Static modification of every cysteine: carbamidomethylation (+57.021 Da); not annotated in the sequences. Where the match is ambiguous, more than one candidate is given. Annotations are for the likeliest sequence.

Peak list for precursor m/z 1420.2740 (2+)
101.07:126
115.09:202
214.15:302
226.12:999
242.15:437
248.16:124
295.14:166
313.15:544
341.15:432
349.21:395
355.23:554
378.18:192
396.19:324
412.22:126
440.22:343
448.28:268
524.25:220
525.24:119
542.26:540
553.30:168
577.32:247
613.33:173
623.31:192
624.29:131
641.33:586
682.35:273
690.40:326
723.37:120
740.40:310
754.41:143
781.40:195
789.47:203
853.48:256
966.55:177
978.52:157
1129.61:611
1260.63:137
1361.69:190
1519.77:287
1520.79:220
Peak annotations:
248.16  y2 +TK
349.21  y3 +T
448.28  y4 +V
577.32  y5 +E
690.40  y6 +L
789.47  y7 +V
1129.61  y10 +PQD
1361.69  y12 +TM
1519.77  y14 +SA
242.15  b2 +QL
355.23  b3 +L
978.52  b9-17
101.07  a1
214.15  a2
295.14  int(PQS-18)
313.15  int(PQS)
341.15  int(PQD)
440.22  int(PQDV)
542.26  int(PQSTQ)
553.30  int(PQDVL)
641.33  int(PQSTQV)
Peptide: QLLPQSTQVVLLSATMPQDVLEVTTK
Chance of being right: 90%
Precursor mass error: -2.7 ppm
Explained intensity: 61%
Backbone bonds with an ion: 11 of 25
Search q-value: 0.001
Taxon: Neurospora crassa
Observed mass: 2838.533 Da
Specificity: one end was not made by the enzyme
Residues whose order the peaks leave open: Q1-L2, P4-L12, S13-A14, T15-M16, P17-D19, T25-K26

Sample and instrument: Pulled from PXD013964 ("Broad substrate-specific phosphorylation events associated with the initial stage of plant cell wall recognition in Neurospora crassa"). The sample was obtained from Neurospora crassa. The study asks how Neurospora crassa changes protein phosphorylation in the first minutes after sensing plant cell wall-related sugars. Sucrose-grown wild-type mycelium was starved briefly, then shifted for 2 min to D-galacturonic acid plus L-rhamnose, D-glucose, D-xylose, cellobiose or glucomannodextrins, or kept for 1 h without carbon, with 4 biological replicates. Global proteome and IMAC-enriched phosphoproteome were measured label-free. Digested with trypsin. The instrument used was Q Exactive.